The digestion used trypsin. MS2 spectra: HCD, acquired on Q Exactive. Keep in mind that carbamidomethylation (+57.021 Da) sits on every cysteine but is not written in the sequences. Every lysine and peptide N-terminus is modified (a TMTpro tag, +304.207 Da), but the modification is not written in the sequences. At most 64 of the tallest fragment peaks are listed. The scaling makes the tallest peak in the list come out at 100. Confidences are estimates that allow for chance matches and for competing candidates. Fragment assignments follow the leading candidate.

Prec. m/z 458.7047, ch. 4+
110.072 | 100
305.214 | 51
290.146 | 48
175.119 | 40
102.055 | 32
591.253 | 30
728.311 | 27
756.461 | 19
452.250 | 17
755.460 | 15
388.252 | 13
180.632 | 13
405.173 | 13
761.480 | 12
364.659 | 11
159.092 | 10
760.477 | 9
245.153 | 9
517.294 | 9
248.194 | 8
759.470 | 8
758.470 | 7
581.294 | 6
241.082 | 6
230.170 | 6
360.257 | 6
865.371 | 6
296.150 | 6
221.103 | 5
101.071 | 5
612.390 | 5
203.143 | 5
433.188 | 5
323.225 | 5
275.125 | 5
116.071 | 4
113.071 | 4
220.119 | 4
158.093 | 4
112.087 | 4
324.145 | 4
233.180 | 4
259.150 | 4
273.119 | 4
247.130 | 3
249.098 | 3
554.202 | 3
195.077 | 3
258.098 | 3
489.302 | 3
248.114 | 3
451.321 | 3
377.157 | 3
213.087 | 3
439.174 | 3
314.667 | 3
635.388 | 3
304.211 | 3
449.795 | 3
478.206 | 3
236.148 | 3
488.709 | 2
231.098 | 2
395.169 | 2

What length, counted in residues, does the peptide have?
A total of 11 residues.

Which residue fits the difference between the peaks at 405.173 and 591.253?
Subtraction gives 186.080, which matches the residue mass of tryptophan (W) (186.079).

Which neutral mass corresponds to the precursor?
1830.790 Da, the result of (m/z minus 1.00728) times 4.

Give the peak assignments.
  101.071 imm. Q
  102.055 imm. E
  110.072 imm. H
  112.087 imm. R-NH3
  158.093 y(1)-NH3
  159.092 imm. W
  175.119 y(1)
  247.130 internal HH-CO
  273.119 y(2)-NH3
  275.125 internal HH
  290.146 y(2)
  296.150 internal HW-CO
  305.214 whole tag
  324.145 internal HW
  364.659 y(5)(2+)
  377.157 internal EQH-H2O
  395.169 internal EQH
  405.173 y(3)
  433.188 y(6)(2+)
  439.174 internal HWD
  452.250 b(1)
  488.709 y(7)-NH3(2+)
  517.294 b(2)-CH4SO
  554.202 internal HWDD
  581.294 b(2)
  591.253 y(4)
  728.311 y(5)
  865.371 y(6)

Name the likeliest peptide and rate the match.
M(ox)EEEQHHWDDR (99%)

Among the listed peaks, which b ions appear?
b1 and b2.